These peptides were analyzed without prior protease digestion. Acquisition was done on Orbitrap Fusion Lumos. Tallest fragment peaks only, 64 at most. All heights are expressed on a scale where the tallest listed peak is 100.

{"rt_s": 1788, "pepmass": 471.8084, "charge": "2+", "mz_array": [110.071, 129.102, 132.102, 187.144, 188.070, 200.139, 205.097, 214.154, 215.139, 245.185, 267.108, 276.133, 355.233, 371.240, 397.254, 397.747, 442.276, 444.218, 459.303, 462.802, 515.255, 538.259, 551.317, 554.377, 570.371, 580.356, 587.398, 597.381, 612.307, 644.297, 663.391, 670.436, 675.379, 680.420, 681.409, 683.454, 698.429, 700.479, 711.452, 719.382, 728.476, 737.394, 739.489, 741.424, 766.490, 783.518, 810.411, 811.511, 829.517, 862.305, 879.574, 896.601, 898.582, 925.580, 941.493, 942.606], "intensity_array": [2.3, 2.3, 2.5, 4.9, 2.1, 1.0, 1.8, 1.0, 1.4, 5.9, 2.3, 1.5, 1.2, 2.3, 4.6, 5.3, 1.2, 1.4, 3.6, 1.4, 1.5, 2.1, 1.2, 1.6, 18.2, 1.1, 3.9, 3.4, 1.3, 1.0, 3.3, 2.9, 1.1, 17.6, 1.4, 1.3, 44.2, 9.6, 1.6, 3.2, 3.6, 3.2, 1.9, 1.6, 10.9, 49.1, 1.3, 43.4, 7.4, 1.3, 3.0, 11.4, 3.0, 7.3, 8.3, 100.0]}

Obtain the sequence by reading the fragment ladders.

Precursor m/z = 471.8084, charge = 2+, neutral mass = 941.602 Da.

y ladder, read from the C-terminal end, beginning with water plus a proton (19.018):
y1 132.102: +113.084 = L/I
y2 245.185: +113.083 = L/I
y? 728.476: +483.291 = residues left unassigned
Spacing between the final y ion and MH+: 214.13 = a mass that would fit L/I + T

b series (read from the N-terminus; start 1.007, a proton):
b2 215.139: +214.132 = a mass that would fit L/I + T
b3 371.240: +156.101 = R
b4 442.276: +71.036 = A
b5 570.371: +128.095 = K
b6 698.429: +128.058 = Q
b7 811.511: +113.082 = L/I
Step from the last b ion to MH+ less water: 113.09 = L/I

What the steps support is [gap 214.132]RAKQLL; they leave the rest open. L stands for leucine or isoleucine, which have the same mass.

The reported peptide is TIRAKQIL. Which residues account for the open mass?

- TI: calculated 214.132, observed 214.132
Total: 941.602 Da calculated, 941.602 Da from the precursor.

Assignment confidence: high
Labelled peaks:
132.102 → y1
187.144 → a2
215.139 → b2
245.185 → y2
355.233 → y3-H2O
371.240 → b3
397.254 → b7-H2O++
397.747 → b7-NH3++
442.276 → b4
462.802 → parent-H2O++
570.371 → b5
670.436 → a6
680.420 → b6-H2O
681.409 → b6-NH3
698.429 → b6
711.452 → y6-NH3
728.476 → y6
783.518 → a7
811.511 → b7
942.606 → parent